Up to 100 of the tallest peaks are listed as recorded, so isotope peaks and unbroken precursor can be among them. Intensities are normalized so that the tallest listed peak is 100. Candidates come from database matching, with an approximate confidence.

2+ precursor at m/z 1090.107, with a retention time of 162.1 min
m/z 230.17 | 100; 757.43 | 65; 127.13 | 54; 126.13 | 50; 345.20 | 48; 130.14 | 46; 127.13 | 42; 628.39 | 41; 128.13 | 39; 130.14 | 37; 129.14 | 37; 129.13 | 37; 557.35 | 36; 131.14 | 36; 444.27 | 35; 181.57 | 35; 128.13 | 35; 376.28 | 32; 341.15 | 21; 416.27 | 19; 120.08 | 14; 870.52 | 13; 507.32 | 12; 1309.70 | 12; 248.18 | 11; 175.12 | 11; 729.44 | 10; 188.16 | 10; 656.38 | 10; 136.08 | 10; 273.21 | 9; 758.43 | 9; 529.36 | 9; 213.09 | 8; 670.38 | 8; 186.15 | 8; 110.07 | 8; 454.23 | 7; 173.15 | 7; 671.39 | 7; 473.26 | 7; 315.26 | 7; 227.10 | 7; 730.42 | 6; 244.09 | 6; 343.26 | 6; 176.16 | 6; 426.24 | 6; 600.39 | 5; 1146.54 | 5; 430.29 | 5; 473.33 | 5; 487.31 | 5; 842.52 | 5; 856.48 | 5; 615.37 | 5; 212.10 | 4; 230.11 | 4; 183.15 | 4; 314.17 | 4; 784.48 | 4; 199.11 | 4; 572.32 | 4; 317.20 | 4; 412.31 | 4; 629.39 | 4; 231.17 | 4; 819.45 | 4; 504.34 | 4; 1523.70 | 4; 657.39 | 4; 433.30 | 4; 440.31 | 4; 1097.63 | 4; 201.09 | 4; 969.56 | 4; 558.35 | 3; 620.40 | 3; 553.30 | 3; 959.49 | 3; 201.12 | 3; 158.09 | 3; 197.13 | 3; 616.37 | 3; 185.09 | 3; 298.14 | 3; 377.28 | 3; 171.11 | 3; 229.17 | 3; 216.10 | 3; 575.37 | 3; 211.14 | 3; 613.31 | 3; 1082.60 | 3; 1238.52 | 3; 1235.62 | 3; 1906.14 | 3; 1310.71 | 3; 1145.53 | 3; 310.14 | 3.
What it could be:
- [+229.1629]-DVLAEIPDQLVSYMK[+229.1629] (confident)
Chemical formula: C93[13C]8H165N19[15N]2O29S; Monoisotopic mass: 2178.2012 Da; Cleavages seen: 12 of 14; From protein: Copine-5 (Cpne5, Q8JZW4); Neutral mass: 2178.199 Da
What each peak is: y1 = 376.28, y2 = 507.32, y3 = 670.38, y5 = 856.48, y6 = 969.56, y7 = 1097.63, y9 = 1309.70, b1 = 345.20, b2 = 444.27, b3 = 557.35, b4 = 628.39, b5 = 757.43, b6 = 870.52, b8 = 1082.60, a1 = 317.20, a2 = 416.27, a3 = 529.36, a4 = 600.39, a5 = 729.44, a6 = 842.52, internal IP-CO = 183.15, internal PD-CO = 185.09, internal AE = 201.09, internal IP = 211.14, internal PD = 213.09, internal DQ-CO = 216.10, internal DQ = 244.09, internal LAE = 314.17, internal PDQ = 341.15, internal IPDQ = 454.23, internal PDQLV = 553.30, imm(Y) = 136.08, whole tag = 230.17, reporter = 126.13, reporter = 127.13, reporter = 127.13, reporter = 128.13, reporter = 128.13, reporter = 129.13, reporter = 129.14, reporter = 130.14, reporter = 130.14, reporter = 131.14, whole tag M+1 = 231.17, y1 M+1 = 377.28, b3 M+1 = 558.35, b4 M+1 = 629.39, b5 M+1 = 758.43, y9 M+1 = 1310.71

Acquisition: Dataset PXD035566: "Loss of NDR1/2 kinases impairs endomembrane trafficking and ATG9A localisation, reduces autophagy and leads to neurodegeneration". The sample was sourced from Mus musculus. Conditions of this sample: strain: C57BL/6J background; material: hippocampus; time: postnatal day 20; extract: total proteome (phospho-enrichment flow-through), high-pH reversed-phase fraction; tmt mix: 5 control and 5 Ndr1/2 double knockout hippocampi; fraction: high-pH fraction 4. The enzyme used for digestion was trypsin. Instrument = Orbitrap Eclipse; fragmentation = HCD.